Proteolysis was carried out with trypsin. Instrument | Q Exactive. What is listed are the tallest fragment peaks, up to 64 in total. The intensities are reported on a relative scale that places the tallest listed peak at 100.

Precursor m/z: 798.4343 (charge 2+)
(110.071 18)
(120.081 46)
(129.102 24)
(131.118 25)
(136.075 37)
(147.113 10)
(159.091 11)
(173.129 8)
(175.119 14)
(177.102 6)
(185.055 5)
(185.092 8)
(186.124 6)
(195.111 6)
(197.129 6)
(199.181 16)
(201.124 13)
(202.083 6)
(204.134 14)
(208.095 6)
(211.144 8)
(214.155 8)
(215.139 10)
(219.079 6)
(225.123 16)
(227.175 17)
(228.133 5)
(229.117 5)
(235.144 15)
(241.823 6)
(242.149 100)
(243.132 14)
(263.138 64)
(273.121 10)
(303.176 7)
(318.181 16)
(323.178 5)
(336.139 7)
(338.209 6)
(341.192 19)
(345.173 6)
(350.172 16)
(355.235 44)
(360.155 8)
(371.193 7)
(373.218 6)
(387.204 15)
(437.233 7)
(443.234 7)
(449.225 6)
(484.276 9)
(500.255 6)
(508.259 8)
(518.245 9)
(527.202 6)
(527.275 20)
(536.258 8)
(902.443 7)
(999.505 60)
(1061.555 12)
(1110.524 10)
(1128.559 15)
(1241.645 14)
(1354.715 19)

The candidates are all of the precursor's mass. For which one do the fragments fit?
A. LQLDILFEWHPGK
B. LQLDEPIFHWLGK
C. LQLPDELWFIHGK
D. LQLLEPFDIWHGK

(D)
b and y ions that find a matching peak: 6 for A, 6 for B, 7 for C and 12 for D.

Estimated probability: 0.99
Peak assignments:
110.071,imm(H)
120.081,imm(F)
129.102,y1-H2O
147.113,y1
159.091,imm(W)
186.124,y2-H2O
199.181,int. LL-CO
201.124,int. DI-CO
204.134,y2
214.155,a2
215.139,int. LE-CO
225.123,b2-NH3
227.175,int. LL
229.117,int. DI
242.149,b2
243.132,int. LE
338.209,b3-NH3
341.192,y3
355.235,b3
360.155,int. PFD
437.233,int. IWH
484.276,int. QLLE
500.255,y8++
527.275,y4
902.443,y7
999.505,y8
1110.524,y9-H2O
1128.559,y9
1241.645,y10
1354.715,y11